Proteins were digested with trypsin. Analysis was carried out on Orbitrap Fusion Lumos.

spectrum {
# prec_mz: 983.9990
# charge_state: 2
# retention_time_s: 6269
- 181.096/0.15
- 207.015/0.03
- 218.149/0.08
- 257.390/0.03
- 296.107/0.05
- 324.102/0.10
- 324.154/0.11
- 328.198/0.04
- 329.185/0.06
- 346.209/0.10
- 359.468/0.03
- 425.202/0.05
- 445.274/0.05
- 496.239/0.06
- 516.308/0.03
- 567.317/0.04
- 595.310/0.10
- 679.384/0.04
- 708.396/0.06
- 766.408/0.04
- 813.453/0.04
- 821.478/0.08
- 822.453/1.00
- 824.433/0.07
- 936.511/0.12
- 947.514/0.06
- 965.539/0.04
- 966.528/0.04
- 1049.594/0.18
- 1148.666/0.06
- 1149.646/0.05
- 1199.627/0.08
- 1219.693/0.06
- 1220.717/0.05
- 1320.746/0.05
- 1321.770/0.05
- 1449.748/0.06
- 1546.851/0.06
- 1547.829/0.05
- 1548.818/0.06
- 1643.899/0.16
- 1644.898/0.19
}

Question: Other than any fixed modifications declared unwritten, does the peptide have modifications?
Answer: Yes. On the peptide: carbamidomethylation on C2.

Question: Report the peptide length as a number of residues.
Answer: It contains 18 residues.

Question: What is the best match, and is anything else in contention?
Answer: YC(+57.02)PPETAVLLGSYAVQAK, high

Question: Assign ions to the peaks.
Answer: y2 = 218.149, a2 = 296.107, b2 = 324.102, internal PPE = 324.154, y3-H2O = 328.198, y3-NH3 = 329.185, y3 = 346.209, internal PPET = 425.202, y4 = 445.274, internal PPETA = 496.239, y5 = 516.308, internal PPETAV = 595.310, y6 = 679.384, y7 = 766.408, y16-H2O 2+ = 813.453, y16 2+ = 822.453, y9 = 936.511, y10 = 1049.594, y11 = 1148.666, y12 = 1219.693, y13 = 1320.746, y15 = 1546.851, y16 = 1643.899, y16 M+1 = 1644.898

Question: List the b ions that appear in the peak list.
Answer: b2.